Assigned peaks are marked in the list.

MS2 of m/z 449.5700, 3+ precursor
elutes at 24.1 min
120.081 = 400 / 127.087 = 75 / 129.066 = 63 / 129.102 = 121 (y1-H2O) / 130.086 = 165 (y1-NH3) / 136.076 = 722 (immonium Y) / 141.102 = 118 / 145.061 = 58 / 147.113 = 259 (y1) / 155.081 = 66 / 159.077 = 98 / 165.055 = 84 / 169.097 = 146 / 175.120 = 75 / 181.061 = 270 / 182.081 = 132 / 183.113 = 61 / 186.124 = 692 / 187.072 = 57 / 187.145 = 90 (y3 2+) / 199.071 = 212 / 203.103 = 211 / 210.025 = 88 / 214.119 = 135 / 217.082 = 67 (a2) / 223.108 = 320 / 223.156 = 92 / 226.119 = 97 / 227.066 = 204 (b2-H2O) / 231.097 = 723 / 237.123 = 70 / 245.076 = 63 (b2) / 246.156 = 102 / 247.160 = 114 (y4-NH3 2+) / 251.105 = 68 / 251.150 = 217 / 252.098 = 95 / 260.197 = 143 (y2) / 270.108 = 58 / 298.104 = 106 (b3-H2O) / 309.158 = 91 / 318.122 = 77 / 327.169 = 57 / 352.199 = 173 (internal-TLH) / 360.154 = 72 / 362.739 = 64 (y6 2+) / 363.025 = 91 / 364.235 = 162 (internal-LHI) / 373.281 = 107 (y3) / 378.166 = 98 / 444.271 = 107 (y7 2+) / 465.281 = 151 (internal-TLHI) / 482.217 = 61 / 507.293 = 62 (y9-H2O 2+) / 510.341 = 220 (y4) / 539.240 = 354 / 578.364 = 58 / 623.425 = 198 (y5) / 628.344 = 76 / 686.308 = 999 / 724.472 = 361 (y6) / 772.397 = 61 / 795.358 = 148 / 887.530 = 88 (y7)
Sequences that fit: {"EDAGSYTLHIIK": "high"}
Modifications: none
Formula: C60H95N15O20
Precursor error: +0.3 ppm
Intensity explained: 34%
Cleavages seen: 8 of 11
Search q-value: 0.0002

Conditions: Species: Homo sapiens. Recorded for this sample: material: serum; clinical group: HLA-conferred type 1 diabetes risk; time: time of delivery. Enzyme: trypsin. The fragmentation method was HCD, and the measurements were made on Q Exactive HF.